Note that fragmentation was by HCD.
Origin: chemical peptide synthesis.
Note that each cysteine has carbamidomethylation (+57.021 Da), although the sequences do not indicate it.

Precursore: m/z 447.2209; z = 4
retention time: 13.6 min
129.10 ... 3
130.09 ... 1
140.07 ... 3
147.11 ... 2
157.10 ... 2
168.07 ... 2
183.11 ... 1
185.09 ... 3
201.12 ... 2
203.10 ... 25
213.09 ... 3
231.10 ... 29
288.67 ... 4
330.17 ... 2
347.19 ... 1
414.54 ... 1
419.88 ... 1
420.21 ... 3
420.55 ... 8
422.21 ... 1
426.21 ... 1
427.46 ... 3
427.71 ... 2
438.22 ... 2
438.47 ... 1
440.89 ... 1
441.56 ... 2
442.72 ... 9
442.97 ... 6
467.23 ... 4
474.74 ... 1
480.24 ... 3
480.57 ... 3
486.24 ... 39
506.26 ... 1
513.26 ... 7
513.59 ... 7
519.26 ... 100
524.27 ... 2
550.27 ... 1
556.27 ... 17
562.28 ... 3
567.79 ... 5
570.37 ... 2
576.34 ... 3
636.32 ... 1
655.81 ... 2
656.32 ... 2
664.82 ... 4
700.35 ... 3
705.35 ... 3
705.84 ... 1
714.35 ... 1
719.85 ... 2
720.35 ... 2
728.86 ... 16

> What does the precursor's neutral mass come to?
Computed: 1784.854 Da. Method: (m/z − 1.00728) × 4.

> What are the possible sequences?
TEVGAGHSVNEETKAEK
P(correct): 0.99

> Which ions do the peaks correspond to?
129.10 (y1-H2O); 130.09 (y1-NH3); 147.11 (y1); 157.10 (internal-VG); 203.10 (a2); 213.09 (b2-H2O); 231.10 (b2); 288.67 (y5 2+); 330.17 (b3); 347.19 (y3); 442.72 (precursor-H2O 4+); 442.97 (precursor-H2O 4+ isotope); 467.23 (y13 3+); 474.74 (y8 2+); 480.57 (b14 3+); 486.24 (y14 3+); 519.26 (y15 3+); 524.27 (y9 2+); 562.28 (y16 3+); 567.79 (y10 2+); 576.34 (y5); 636.32 (y11 2+); 664.82 (y12 2+); 700.35 (y13 2+); 719.85 (y14-H2O 2+); 720.35 (b14 2+); 728.86 (y14 2+)

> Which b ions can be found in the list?
b2, b3 and b14.

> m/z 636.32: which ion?
That peak, m/z 636.32, is y11 2+: the last 11 residues (HSVNEETKAEK), charge 2+.

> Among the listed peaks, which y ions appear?
y1, y3, y5, y8, y9, y10, y11, y12, y13, y14, y15 and y16.

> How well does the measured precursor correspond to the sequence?
theoretical_mz=447.2208; error=+0.2 ppm.